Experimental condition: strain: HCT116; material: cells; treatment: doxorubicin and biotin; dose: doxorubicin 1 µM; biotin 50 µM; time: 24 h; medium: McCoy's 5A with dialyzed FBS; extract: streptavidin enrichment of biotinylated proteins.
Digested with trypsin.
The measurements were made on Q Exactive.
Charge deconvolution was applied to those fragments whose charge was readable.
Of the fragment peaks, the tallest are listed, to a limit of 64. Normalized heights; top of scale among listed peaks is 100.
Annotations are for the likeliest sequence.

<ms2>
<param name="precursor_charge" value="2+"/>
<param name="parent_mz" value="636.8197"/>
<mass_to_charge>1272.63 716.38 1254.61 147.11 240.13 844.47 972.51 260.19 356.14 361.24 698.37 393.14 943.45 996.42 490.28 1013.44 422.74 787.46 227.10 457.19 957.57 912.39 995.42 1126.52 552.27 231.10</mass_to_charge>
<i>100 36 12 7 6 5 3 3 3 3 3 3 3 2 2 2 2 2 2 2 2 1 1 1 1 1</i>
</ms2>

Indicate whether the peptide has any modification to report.
Yes, the following: cyclisation to pyroglutamate on the N-terminus.

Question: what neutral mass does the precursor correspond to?
1271.625 Da; that is (m/z − 1.00728) times 2.

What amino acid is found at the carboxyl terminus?
Lysine, written K.

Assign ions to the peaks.
ion	m/z
y1	147.11
y2	260.19
y3	361.24
y4	490.28
y6	716.38
y7	844.47
y7^2+	422.74
b8	912.39
b9	1013.44
b10	1126.52
y6-H2O	698.37
b9-H2O	995.42
b9-NH3	996.42
parent	1272.63
int PEE	356.14
int PEET	457.19

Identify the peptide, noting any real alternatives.
[Gln->pyro-Glu]-QSTEKPEETLK, 99%

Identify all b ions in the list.
b8, b9 and b10.

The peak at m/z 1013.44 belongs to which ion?
The ion b9 accounts for m/z 1013.44: the first 9 residues (QSTEKPEET), charge 1+.

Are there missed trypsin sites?
Count: 0.